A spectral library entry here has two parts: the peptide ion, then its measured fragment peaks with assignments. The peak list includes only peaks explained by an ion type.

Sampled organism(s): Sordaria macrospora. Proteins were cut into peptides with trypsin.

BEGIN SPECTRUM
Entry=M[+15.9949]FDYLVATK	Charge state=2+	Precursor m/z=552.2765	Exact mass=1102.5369
[84.081, 28] [immonium K-NH3],
[86.097, 100] [immonium L/I],
[120.048, 4] [a1],
[120.081, 40] [immonium F],
[129.102, 50] [y1-H2O],
[130.086, 15] [y1-NH3],
[136.076, 41] [immonium Y],
[147.113, 29] [y1],
[201.123, 8] [y4-NH3^2],
[230.149, 3] [y2-H2O],
[231.112, 3] [b2-CH4SO],
[248.160, 21] [y2],
[254.151, 3] [internal-VAT-H2O],
[267.116, 37] [a2],
[272.159, 3] [internal-VAT],
[295.111, 9] [b2],
[301.187, 3] [y3-H2O],
[319.197, 30] [y3],
[346.138, 9] [b3-CH4SO],
[392.182, 9] [internal-DYL],
[410.137, 7] [b3],
[418.266, 17] [y4],
[491.249, 6] [internal-DYLV],
[520.274, 19] [parent-CH4SO^2],
[531.354, 14] [y5],
[573.198, 3] [b4],
[694.412, 16] [y6],
[721.351, 7] [b6-CH4SO],
[792.393, 3] [b7-CH4SO],
[809.438, 25] [y7]
END SPECTRUM
Match confidence: 99%

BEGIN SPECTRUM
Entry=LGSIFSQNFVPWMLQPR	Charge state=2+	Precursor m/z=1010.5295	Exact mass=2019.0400
[159.090, 1] [immonium W],
[171.112, 3] [b2],
[173.128, 1] [internal-SI-CO],
[175.119, 3] [y1],
[201.122, 2] [internal-SI],
[233.165, 1] [internal-IF-CO],
[235.108, 1] [internal-FS],
[240.134, 7] [b3-H2O],
[258.146, 10] [b3],
[261.158, 1] [internal-IF],
[272.172, 12] [y2],
[353.219, 3] [b4-H2O],
[400.230, 6] [y3],
[405.214, 3] [internal-GSIF],
[477.211, 3] [internal-FSQN],
[513.314, 2] [y4],
[644.351, 5] [y5],
[927.486, 100] [y7],
[1026.554, 18] [y8],
[1173.628, 8] [y9],
[1287.660, 10] [y10],
[1485.726, 1] [y12-NH3],
[1502.751, 21] [y12]
END SPECTRUM
Match confidence: 98%